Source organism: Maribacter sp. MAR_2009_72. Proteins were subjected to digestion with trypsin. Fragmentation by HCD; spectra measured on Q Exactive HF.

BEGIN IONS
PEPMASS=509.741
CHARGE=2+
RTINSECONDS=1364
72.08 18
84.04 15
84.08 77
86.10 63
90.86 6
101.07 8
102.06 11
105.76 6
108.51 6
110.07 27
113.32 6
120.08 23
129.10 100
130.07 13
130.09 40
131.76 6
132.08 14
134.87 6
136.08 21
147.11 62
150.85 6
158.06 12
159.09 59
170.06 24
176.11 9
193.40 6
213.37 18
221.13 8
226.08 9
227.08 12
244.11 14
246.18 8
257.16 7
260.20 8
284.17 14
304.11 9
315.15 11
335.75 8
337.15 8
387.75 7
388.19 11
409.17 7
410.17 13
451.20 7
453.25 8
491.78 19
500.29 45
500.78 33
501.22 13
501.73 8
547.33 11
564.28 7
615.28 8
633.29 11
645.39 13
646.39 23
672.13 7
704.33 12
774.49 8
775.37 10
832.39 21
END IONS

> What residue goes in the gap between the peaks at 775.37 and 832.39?
It works out to 57.02, which fits glycine (G) (residue mass 57.02).

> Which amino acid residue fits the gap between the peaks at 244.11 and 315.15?
They sit 71.04 apart, and that matches alanine (A) (residue mass 71.04).

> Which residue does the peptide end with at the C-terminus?
K, that is, lysine.

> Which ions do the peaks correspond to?
147.11: y1 +K
284.17: y2 +H
633.29: y5 +EGY
704.33: y6 +A
775.37: y7 +A
388.19: y7++
832.39: y8 +G
244.11: b2 +WG
315.15: b3 +A
129.10: y1-H2O
130.09: y1-NH3
615.28: y5-H2O
501.22: parent-NH3++
84.04: Imm-E-H2O
84.08: Imm-K-NH3
102.06: Imm-E
110.07: Imm-H
136.08: Imm-Y
159.09: Imm-W

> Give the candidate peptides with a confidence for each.
WGAAEGYHK (0.99)

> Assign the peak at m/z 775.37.
m/z 775.37: y7, the last 7 residues (AAEGYHK), charge 1+.

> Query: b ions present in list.
b2 and b3.

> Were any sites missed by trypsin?
Missed cleavages: none.

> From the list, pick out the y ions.
y1, y2, y5, y6, y7 and y8.